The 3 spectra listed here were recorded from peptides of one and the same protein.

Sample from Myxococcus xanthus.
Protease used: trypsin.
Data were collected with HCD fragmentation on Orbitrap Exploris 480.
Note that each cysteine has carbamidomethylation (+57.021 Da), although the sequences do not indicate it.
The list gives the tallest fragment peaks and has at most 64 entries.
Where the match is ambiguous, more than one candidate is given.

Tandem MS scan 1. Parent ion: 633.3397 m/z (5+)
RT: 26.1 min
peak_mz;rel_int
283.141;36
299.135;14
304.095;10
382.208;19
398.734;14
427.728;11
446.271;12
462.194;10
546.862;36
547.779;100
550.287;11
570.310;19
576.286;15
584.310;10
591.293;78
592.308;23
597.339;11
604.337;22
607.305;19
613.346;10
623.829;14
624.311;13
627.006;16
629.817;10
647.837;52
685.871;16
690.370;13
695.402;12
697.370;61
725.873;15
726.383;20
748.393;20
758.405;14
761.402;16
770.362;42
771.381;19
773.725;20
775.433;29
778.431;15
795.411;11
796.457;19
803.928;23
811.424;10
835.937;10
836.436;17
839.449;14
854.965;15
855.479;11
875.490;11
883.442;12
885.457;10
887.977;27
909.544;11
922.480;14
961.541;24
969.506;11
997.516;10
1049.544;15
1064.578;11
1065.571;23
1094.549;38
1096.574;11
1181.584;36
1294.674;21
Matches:
* VLKEPQTIGGTTYPANVVLSPNIYGTHHR | 99%
Identified fragments:
* 283.141 = internal-PAN
* 299.135 = internal-SPN
* 382.208 = internal-PANV
* 398.734 = b7++
* 446.271 = b8-H2O++
* 547.779 = y9++
* 550.287 = y4
* 591.293 = y10++
* 592.308 = y16+++
* 604.337 = b12-H2O++
* 607.305 = y5
* 613.346 = b12++
* 647.837 = y11++
* 685.871 = b13-H2O++
* 695.402 = b6
* 697.370 = y12++
* 770.362 = y6
* 778.431 = b7-H2O
* 795.411 = y14-NH3++
* 796.457 = b7
* 803.928 = y14++
* 835.937 = b16++
* 836.436 = b16++ 13C
* 839.449 = y15++
* 883.442 = y7
* 887.977 = y16++
* 909.544 = b8
* 969.506 = y17++
* 1094.549 = y9
* 1181.584 = y10
* 1294.674 = y11

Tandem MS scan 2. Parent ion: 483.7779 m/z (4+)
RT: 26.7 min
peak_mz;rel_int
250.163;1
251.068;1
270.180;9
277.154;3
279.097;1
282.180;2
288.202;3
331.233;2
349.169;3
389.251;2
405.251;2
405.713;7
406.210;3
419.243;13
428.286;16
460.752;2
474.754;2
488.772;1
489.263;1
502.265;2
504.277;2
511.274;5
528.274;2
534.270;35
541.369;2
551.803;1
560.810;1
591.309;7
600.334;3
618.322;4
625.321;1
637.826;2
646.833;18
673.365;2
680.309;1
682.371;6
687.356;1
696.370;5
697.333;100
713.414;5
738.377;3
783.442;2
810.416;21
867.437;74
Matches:
* LREEIAAHTVDGVLPLAK | 99%
Identified fragments:
* 331.233 = y3
* 428.286 = y4
* 460.752 = b8++
* 502.265 = b14+++
* 511.274 = b9++
* 528.274 = b4
* 541.369 = y5
* 551.803 = b10-H2O++
* 560.810 = b10++
* 618.322 = b11++
* 637.826 = b12-H2O++
* 646.833 = b12++
* 687.356 = b13-H2O++
* 696.370 = b13++
* 783.442 = b7
Apparently also in the isolation window: VGIYDMLR (2+), giving b3 270.180, y2 288.202, y3 419.243, y4 534.270, y5 697.333, y6 810.416, y7 867.437

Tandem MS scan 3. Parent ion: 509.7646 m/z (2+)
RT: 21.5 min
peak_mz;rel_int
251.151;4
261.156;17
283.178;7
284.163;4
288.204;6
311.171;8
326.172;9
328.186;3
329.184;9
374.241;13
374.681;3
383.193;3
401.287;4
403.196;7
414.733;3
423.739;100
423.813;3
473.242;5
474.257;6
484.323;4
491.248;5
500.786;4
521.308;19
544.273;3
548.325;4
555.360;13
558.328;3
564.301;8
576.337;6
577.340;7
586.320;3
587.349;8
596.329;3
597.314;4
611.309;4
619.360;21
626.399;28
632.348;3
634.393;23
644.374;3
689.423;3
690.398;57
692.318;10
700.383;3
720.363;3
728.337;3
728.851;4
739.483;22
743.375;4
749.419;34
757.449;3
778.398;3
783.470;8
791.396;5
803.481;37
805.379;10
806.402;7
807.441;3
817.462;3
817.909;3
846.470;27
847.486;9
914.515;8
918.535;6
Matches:
* GDPDLFLGGK | 99%
Identified fragments:
* 261.156 = y3
* 326.172 = internal-PDL
* 374.241 = y4
* 414.733 = y8-H2O++
* 423.739 = y8++
* 473.242 = internal-PDLF
* 521.308 = y5
* 586.320 = internal-PDLFL
* 634.393 = y6
* 749.419 = y7
* 846.470 = y8
Apparently also in the isolation window: NTLAAM[+15.9949]LIR (2+), giving y2 288.204, b3 329.184, y3 401.287, y4 548.325, y5 619.360, y6 690.398, y7 803.481

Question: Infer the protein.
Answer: Cytochrome P450 hydroxylase (taH, Q9X7G9).

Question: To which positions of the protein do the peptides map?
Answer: GDPDLFLGGK (86-95), LREEIAAHTVDGVLPLAK (312-329), VLKEPQTIGGTTYPANVVLSPNIYGTHHR (356-384).

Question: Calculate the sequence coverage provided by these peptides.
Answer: That is 57 of 475 residues, so 12%.